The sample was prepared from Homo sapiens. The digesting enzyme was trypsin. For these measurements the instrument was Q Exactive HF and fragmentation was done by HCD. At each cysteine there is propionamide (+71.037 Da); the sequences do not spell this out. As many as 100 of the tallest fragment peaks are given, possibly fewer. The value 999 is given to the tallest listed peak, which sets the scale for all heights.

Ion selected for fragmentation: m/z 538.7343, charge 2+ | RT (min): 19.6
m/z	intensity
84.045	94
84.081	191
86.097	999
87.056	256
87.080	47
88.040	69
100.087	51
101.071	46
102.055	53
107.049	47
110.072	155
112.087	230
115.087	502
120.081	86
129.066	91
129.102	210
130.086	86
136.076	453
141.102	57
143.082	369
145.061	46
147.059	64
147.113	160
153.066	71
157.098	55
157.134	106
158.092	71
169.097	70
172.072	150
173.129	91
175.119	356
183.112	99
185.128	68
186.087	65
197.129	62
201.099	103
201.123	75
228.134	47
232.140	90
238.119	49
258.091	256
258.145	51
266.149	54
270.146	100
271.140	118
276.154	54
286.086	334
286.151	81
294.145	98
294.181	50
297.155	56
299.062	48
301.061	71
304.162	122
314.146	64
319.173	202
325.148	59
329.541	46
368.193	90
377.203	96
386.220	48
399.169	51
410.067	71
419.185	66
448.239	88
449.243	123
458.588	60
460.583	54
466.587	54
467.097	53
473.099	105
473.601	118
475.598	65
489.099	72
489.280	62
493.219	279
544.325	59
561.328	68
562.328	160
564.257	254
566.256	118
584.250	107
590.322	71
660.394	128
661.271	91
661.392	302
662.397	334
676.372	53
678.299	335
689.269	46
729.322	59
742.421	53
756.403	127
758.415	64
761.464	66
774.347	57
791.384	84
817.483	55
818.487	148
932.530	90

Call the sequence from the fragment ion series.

The 2+ precursor ion, m/z 538.7343, has neutral mass 1075.454 Da.

For the y series, read from the C-terminus and start from water plus a proton (19.018):
y1 175.119: +156.101 = R
y2 232.140: +57.021 = G
y3 319.173: +87.033 = S
y4 493.219: +174.046 = C(+71.04)
y5 564.257: +71.038 = A
y6 678.299: +114.042 = N
y7 791.384: +113.085 = L/I
Subtract the last y ion from the whole peptide (MH+): 285.08 = an unresolved gap

Series: b; read from: N-terminus; start: a proton (1.007):
b 286.086: +285.079 = an unresolved gap
b 399.169: +113.083 = L/I
b 584.250: +185.081 = a gap that could be A + N, or G + Q

So far the sequence reads [gap 285.079]LNACSGR, with masses in place of the unread parts. I and L are not distinguished.

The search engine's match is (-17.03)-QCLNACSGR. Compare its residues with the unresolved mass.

(-17.03)-QC(+71.04) accounts for the 285.079 gap (calc. 285.078).
The whole peptide comes to 1075.454 Da, against 1075.454 measured.

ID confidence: 99%
Explained peaks:
a1: 84.045
immonium L/I: 86.097
immonium N: 87.056
immonium Q: 101.071
immonium R-NH3: 112.087
y1-NH3: 158.092
y1: 175.119
y2: 232.140
a2: 258.091
b2: 286.086
y3: 319.173
b3: 399.169
y4: 493.219
y5: 564.257
b5: 584.250
y6-NH3: 661.271
y6: 678.299
y7: 791.384